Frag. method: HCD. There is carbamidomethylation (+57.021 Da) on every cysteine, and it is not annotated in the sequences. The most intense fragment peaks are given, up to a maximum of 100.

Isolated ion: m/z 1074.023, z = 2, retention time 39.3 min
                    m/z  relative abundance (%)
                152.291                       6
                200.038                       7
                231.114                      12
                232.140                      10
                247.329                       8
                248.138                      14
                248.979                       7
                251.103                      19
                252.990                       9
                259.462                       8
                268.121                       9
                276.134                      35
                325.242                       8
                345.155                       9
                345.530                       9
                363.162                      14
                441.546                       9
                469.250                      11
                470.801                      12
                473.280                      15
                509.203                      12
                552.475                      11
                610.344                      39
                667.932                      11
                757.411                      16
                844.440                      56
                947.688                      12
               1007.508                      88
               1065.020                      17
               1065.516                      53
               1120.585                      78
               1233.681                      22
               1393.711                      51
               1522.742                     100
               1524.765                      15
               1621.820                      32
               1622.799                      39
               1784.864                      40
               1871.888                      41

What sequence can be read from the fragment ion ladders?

With m/z 1074.023 and charge 2+, the precursor has a neutral mass of 2146.031 Da.

y series, C-terminal residue first, counted from water plus a proton (19.018):
y2 232.140: +213.122 = tentatively G + R, or N + V, order unknown
y4 473.280: +241.140 = tentatively L/I + Q, order unknown
y5 610.344: +137.064 = H
y6 757.411: +147.067 = F
y7 844.440: +87.029 = S
y8 1007.508: +163.068 = Y
y9 1120.585: +113.077 = L/I
y10 1233.681: +113.096 = L/I
y11 1393.711: +160.030 = C(+57.02)
y12 1522.742: +129.031 = E
y13 1621.820: +99.078 = V
y14 1784.864: +163.044 = Y
y15 1871.888: +87.024 = S
MH+ minus the last y ion: 275.15 = tentatively F + K, order unknown

b series, reading in from the N-terminus, initial value a proton (1.007):
b2 276.134: +275.127 = tentatively F + Q, or K + M(+15.99), order unknown
b3 363.162: +87.028 = S

Reading, N- to C-terminus: (275.127 Da)SYVECLLYSFH(241.140 Da)(213.122 Da) (unresolved stretches are given as masses). L stands for leucine or isoleucine, which have the same mass.

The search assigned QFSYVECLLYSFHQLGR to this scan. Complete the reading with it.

QF weighs 275.127, for the gap of 275.127.
QL weighs 241.143, for the gap of 241.140.
GR weighs 213.123, for the gap of 213.122.
Total: 2146.031 Da calculated, 2146.031 Da from the precursor.

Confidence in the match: 0.98
Fragment assignments: 1522.742 -> y12, 1007.508 -> y8, 1120.585 -> y9, 844.440 -> y7, 1065.516 -> precursor-17^2+, 1393.711 -> y11, 1871.888 -> y15, 1784.864 -> y14, 610.344 -> y5, 276.134 -> b2, 1621.820 -> y13, 1233.681 -> y10, 251.103 -> internal SY, 1065.020 -> precursor-18^2+, 757.411 -> y6, 473.280 -> y4, 363.162 -> b3, 248.138 -> a2, 509.203 -> b4-17, 232.140 -> y2, 345.155 -> b3-18